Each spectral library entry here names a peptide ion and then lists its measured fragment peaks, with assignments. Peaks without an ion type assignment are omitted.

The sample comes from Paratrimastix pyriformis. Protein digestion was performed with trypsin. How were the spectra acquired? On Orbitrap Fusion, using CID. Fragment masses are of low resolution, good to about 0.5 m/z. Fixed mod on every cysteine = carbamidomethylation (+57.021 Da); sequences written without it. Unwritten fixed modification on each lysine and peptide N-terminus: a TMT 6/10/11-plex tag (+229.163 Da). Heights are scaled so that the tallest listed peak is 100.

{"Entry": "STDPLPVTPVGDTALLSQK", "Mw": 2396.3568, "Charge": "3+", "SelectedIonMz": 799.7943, "MZ": [376.30,377.27,487.25,504.29,520.73,533.20,591.35,592.40,679.33,686.41,704.45,729.84,743.39,755.36,781.95,790.95,817.51,818.59,828.02,838.62,847.52,888.65,904.08,939.45,947.60,1040.61,1041.67,1236.74], "RelativeIntensity": [31,5,6,45,9,6,95,8,21,5,32,8,54,22,100,28,22,5,9,12,79,7,70,28,48,34,7,9], "assignment": ["y1","y1 isotope","y2-NH3","y2","b8++","b3","y3","y3 isotope","y11++","y4-H2O","y4","y12++","b5","b13++","b14-H2O++","b14++","y5","y5 isotope","y14++","b15-H2O++","b15++","y6","b16++","b7","b17++","b8","b8 isotope","b10"]}
ID confidence: 99%

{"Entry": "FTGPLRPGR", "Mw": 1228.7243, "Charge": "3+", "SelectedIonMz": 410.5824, "MZ": [175.17,232.28,329.27,427.25,451.38,478.42,517.37,528.40,535.32,745.42], "RelativeIntensity": [15,6,87,17,56,13,6,22,100,12], "assignment": ["y1","y2","y3","y8++","b6++","b2","b3-H2O","b8++","b3","b5"]}
ID confidence: 99%